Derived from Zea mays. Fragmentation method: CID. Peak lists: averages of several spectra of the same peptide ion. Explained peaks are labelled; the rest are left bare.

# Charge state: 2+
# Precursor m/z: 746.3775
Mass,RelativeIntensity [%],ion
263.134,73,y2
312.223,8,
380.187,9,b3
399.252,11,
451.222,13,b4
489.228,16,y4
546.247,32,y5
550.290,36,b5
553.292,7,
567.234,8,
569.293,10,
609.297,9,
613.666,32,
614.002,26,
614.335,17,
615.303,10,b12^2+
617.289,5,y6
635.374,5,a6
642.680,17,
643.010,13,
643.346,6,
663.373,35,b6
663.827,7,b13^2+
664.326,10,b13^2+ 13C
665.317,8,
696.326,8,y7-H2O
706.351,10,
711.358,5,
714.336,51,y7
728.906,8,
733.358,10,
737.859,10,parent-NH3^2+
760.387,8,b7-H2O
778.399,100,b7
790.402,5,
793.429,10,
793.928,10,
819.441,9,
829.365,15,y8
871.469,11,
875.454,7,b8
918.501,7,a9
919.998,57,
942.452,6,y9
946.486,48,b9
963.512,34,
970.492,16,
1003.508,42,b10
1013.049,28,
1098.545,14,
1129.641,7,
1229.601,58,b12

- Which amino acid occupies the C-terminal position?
  F, phenylalanine.

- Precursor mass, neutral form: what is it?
  Take the m/z, subtract 1.00728, multiply what remains by 2, and you get 1490.740 Da.

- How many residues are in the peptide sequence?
  It has 14 residues.

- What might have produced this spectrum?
  LHEAVLDPAGPEPF
How sure: 99%

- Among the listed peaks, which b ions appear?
  b3, b4, b5, b6, b7, b8, b9, b10, b12 and b13.

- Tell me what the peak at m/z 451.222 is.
  The signal at m/z 451.222 is annotated b4: the first 4 residues (LHEA), charge 1+.

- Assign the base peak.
  The peak at m/z 778.399 is the ion b7, which here means the first 7 residues (LHEAVLD), charge 1+.